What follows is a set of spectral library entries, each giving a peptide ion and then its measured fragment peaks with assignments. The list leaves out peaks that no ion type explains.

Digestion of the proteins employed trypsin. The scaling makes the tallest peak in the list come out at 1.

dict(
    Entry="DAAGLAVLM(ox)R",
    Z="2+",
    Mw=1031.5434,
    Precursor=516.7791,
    ms2=[(159.076,0.74,"a2+"),(175.119,0.17,"y1+"),(187.071,1.00,"b2+"),(242.149,0.14,"internal AGL"),(258.109,0.24,"b3+"),(315.129,0.35,"b4+"),(322.154,0.07,"y2+"),(371.238,0.13,"y3-CH4SO+"),(435.239,0.15,"y3+"),(470.309,0.31,"y4-CH4SO+"),(534.307,0.28,"y4+"),(541.346,0.84,"y5-CH4SO+"),(605.343,0.48,"y5+"),(654.434,0.20,"y6-CH4SO+"),(711.450,0.63,"y7-CH4SO+"),(718.429,0.10,"y6+"),(775.448,0.23,"y7+"),(782.488,0.31,"y8-CH4SO+"),(846.484,0.09,"y8+")]
)
Chance of being right: 0.99

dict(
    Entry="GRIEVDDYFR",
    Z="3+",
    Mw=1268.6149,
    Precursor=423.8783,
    ms2=[(120.081,0.66,"imm F"),(136.076,0.77,"imm Y"),(158.092,0.13,"y1-NH3+"),(175.119,0.76,"y1+"),(197.103,0.24,"b2-NH3+"),(214.130,0.25,"b2+"),(215.139,0.07,"internal IE-CO"),(243.133,0.07,"internal IE"),(299.219,0.12,"a3+"),(305.160,0.15,"y2-NH3+"),(322.187,0.54,"y2+"),(327.213,0.17,"b3+"),(428.261,0.27,"a4+"),(456.256,1.00,"b4+"),(485.250,0.49,"y3+"),(527.330,0.08,"a5+"),(555.323,0.17,"b5+"),(600.280,0.31,"y4+"),(670.353,0.12,"b6+"),(697.294,0.09,"y5-H2O+"),(715.302,0.24,"y5+")]
)
Chance of being right: 0.99

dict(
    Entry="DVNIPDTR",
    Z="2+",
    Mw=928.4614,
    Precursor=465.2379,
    ms2=[(158.092,0.05,"y1-NH3+"),(175.119,0.34,"y1+"),(187.108,1.00,"a2+"),(214.119,0.04,"internal VN"),(215.103,0.29,"b2+"),(259.140,0.04,"y2-NH3+"),(276.166,0.91,"y2+"),(329.146,0.22,"b3+"),(471.220,0.06,"y4-NH3+"),(488.246,0.39,"y4+"),(601.328,0.07,"y5+"),(698.345,0.06,"y6-NH3+"),(715.373,0.23,"y6+")]
)
Chance of being right: 0.99

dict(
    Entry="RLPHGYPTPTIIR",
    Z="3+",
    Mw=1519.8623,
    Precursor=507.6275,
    ms2=[(127.087,0.13,"b2-NH3++"),(136.076,0.73,"imm Y"),(158.092,0.07,"y1-NH3+"),(171.113,0.28,"internal PT-CO"),(175.119,0.45,"y1+"),(181.097,0.08,"internal PT-H2O"),(183.149,0.18,"internal LP-CO"),(199.108,0.18,"internal PT"),(211.144,0.11,"internal LP"),(252.655,0.83,"b4++"),(270.193,0.10,"b2+"),(271.174,0.06,"y2-NH3+"),(281.166,1.00,"b5++"),(288.203,0.09,"y2+"),(300.198,0.17,"y5++"),(362.697,0.21,"b6++"),(367.245,0.14,"b3+"),(401.287,0.07,"y3+"),(476.310,0.07,"a4+"),(502.335,0.12,"y4+"),(504.304,0.13,"b4+"),(561.327,0.40,"b5+"),(582.362,0.06,"y5-NH3+"),(599.389,0.73,"y5+"),(696.394,0.34,"a6+"),(700.436,0.12,"y6+"),(724.388,0.26,"b6+"),(779.477,0.10,"y7-H2O+"),(797.487,0.65,"y7+"),(1017.569,0.06,"y9+")]
)
Chance of being right: 0.99

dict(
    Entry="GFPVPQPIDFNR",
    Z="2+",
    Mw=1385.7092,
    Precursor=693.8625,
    ms2=[(120.081,0.21,"imm F"),(169.134,0.63,"internal PV-CO"),(175.119,0.17,"y1+"),(177.102,0.18,"a2+"),(183.150,0.05,"internal PI-CO"),(197.129,0.16,"internal PV"),(198.123,0.13,"internal PQ-CO"),(205.097,0.12,"b2+"),(211.144,0.02,"internal PI"),(217.134,0.11,"internal FP-CO"),(226.119,0.49,"internal PQ"),(245.128,0.07,"internal FP"),(272.135,0.02,"y2-NH3+"),(302.150,0.34,"b3+"),(326.173,0.03,"internal PID"),(381.200,0.05,"y6++"),(436.229,0.30,"y3+"),(485.245,0.04,"y8-NH3++"),(493.757,0.12,"y8++"),(551.256,0.07,"y4+"),(664.341,0.02,"y5+"),(744.368,0.06,"y6-NH3+"),(761.394,0.79,"y6+"),(872.432,0.04,"y7-NH3+"),(889.453,0.03,"y7+"),(969.473,0.05,"y8-NH3+"),(986.505,1.00,"y8+"),(1085.582,0.06,"y9+"),(1182.627,0.08,"y10+")]
)
Chance of being right: 0.99